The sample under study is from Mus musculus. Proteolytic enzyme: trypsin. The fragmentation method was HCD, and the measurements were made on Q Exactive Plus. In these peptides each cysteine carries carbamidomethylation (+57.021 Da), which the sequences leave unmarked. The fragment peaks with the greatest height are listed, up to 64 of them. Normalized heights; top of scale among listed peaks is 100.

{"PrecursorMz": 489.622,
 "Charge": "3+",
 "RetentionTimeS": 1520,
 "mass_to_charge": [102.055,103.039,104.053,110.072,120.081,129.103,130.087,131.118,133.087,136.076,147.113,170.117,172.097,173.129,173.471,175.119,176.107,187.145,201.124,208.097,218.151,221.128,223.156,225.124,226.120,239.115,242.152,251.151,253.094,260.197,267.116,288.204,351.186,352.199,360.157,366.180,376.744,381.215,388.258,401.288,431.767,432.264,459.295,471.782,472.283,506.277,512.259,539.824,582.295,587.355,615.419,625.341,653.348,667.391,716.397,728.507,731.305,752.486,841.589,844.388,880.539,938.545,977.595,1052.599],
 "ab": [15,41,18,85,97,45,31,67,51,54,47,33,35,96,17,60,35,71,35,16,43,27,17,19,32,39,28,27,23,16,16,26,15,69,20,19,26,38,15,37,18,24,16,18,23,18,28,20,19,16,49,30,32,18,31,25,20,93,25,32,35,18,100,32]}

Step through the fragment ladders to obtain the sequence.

Charge 3+ and m/z 489.622 put the neutral mass of the precursor at 1465.844 Da.

For the y series, read from the C-terminus and start from water plus a proton (19.018):
y1 175.119: +156.101 = R
y2 288.204: +113.085 = L/I
y3 401.288: +113.084 = L/I
y? 615.419: +214.131 = possibly L/I + T (order not shown)
y? 752.486: +137.067 = H
y? 880.539: +128.053 = Q
y? 977.595: +97.056 = P
What is left from the last y ion to MH+: 489.26 = a stretch that the mass alone does not identify

These steps get as far as [489.26]PQH[214.131]LLR, leaving the gaps open. Mass does not tell L from I, so L stands for either.

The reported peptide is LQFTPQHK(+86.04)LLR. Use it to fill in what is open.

489.26 = LQFT (calculated 489.259)
214.131 = K(+86.04) (calculated 214.132)
Calculated mass 1465.841 Da; observed 1465.844 Da.

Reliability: strong
Marked peaks: 977.595 = y7; 120.081 = immonium F; 752.486 = y5; 110.072 = immonium H; 175.119 = y1; 615.419 = y4; 401.288 = y3; 880.539 = y6; 242.152 = b2; 288.204 = y2; 376.744 = y5 2+; 432.264 = y6-NH3 2+; 539.824 = y8 2+; 225.124 = b2-NH3